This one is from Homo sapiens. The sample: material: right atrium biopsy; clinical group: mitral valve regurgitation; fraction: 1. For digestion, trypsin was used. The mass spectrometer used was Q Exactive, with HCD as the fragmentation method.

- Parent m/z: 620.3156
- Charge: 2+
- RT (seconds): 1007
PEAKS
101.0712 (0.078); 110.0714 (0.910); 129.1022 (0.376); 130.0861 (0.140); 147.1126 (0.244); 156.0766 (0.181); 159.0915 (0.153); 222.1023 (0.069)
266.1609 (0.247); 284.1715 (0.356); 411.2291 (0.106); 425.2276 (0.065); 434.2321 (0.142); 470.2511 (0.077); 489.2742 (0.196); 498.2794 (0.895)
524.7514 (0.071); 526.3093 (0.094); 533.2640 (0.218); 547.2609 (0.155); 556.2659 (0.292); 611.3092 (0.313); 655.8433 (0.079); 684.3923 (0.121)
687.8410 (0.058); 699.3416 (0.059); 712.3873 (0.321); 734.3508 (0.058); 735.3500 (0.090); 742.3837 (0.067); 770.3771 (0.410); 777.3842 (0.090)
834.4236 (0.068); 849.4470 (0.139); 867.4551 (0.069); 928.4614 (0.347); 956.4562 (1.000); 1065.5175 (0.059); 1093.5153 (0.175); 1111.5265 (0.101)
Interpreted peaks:
| m/z | ion |
|---|---|
| 956.4562 | b8 |
| 110.0714 | immonium H |
| 498.2794 | y8++ |
| 770.3771 | b7 |
| 129.1022 | y1-H2O |
| 284.1715 | y2 |
| 928.4614 | a8 |
| 611.3092 | p-H2O++ |
| 266.1609 | y2-H2O |
| 147.1126 | y1 |
| 1093.5153 | b9 |
| 547.2609 | b9++ |
| 159.0915 | immonium W |
| 130.0861 | y1-NH3 |
| 470.2511 | y3 |
| 742.3837 | a7 |
| 699.3416 | b6 |
| 1065.5175 | a9 |
Candidate sequences:
* EDIRNAAWHK (very strong, 99%)
Mods: none
Theoretical neutral mass: 1238.6156 Da
Share of listed intensity explained: 69%
Bonds covered: 5 of 9
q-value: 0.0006
Source protein: Protein NipSnap homolog 2 (NIPSNAP2, O75323)
Taxon: Homo sapiens